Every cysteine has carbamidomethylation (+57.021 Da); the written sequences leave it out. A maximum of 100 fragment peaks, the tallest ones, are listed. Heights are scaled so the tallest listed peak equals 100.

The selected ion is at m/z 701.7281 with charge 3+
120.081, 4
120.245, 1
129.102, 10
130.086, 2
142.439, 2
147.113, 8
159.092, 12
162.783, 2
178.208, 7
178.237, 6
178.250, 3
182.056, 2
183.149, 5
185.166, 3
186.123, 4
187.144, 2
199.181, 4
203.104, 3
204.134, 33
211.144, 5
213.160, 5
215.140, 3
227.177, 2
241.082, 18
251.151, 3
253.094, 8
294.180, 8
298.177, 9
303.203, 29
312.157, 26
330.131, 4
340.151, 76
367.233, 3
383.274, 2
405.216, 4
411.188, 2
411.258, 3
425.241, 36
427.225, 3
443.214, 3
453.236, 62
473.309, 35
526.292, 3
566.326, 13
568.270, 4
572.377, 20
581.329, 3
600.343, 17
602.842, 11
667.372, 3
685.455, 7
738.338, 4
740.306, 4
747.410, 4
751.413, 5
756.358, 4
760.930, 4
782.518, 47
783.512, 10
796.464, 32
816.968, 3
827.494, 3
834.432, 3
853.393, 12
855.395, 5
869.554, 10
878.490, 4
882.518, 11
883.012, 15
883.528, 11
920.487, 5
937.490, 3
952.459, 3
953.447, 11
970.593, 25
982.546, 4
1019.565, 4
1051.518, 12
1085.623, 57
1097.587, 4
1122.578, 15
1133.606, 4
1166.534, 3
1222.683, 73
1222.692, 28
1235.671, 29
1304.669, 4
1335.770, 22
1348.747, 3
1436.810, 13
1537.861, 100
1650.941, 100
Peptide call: (-17.03)-QEVLLTTIHDTSPLVGIVGK (99%)
Modifications: cyclisation to pyroglutamate on the N-terminus; Error: +0.1 ppm; Intensity explained: 74%; Neutral mass: 2102.162 Da; Order taken from the database: Q1-E2, G16-I17
Peak annotations:
129.102,y1-H2O
130.086,y1-NH3
147.113,y1
183.149,internal PL-CO
185.166,internal VL-CO
186.123,y2-H2O
187.144,internal LT-CO
199.181,internal LL-CO
203.104,internal TT
204.134,y2
211.144,internal PL
213.160,internal VL
215.140,internal LT
227.177,internal LL
241.082,b2
251.151,internal IH
253.094,internal HD
298.177,internal SPL
303.203,y3
312.157,a3
340.151,b3
367.233,internal PLVG
425.241,a4
453.236,b4
473.309,y5
566.326,b5
572.377,y6
602.842,y12-H2O 2+
667.372,b6
685.455,y7
760.930,y15-NH3 2+
782.518,y8
816.968,y16-H2O 2+
869.554,y9
882.518,y17 2+
883.012,y17 2+ isotope
970.593,y10
1085.623,y11
1222.683,y12
1335.770,y13
1436.810,y14
1537.861,y15
1650.941,y16

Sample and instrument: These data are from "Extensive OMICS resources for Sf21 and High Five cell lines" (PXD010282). Organisms in this study: Spodoptera frugiperda and Trichoplusia ni. Sample conditions: strain: High Five; material: cells; extract: tryptic peptides, high pH reversed-phase prefractionated; method: MaxQuant Andromeda peak list, HCD FTMS. Proteolytic enzyme: trypsin. The peak lists were processed by MaxQuant, which moves fragments of known charge to their 1+ m/z.